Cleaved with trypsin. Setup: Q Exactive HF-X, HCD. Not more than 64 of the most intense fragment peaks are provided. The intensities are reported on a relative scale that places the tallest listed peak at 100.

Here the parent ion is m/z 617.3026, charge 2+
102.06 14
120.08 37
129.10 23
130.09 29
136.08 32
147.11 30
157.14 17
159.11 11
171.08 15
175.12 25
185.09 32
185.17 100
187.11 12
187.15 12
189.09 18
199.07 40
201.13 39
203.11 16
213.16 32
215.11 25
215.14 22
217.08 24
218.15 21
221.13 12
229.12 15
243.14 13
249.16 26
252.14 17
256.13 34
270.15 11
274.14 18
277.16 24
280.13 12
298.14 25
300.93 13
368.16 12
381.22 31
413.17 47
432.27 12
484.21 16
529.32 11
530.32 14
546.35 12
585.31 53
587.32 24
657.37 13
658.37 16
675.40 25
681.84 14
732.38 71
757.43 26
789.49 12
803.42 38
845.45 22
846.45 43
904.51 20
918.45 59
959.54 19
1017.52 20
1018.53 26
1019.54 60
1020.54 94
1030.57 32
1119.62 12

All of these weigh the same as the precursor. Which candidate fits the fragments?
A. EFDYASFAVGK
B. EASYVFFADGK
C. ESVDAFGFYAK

C = ESVDAFGFYAK. Matched b and y ions per candidate: 1 for A, 1 for B and 9 for C.

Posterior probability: 0.99
Peak assignments:
732.38,y6
918.45,y8
585.31,y5
413.17,b4-H2O
199.07,b2-H2O
201.13,y2-NH3
803.42,y7
120.08,F immonium
136.08,Y immonium
381.22,y3
147.11,y1
130.09,y1-NH3
1018.53,y9 iso1
298.14,b3-H2O
217.08,b2
129.10,y1-H2O
218.15,y2
1017.52,y9
189.09,a2
484.21,b5-H2O
102.06,a1
368.16,internal-GFY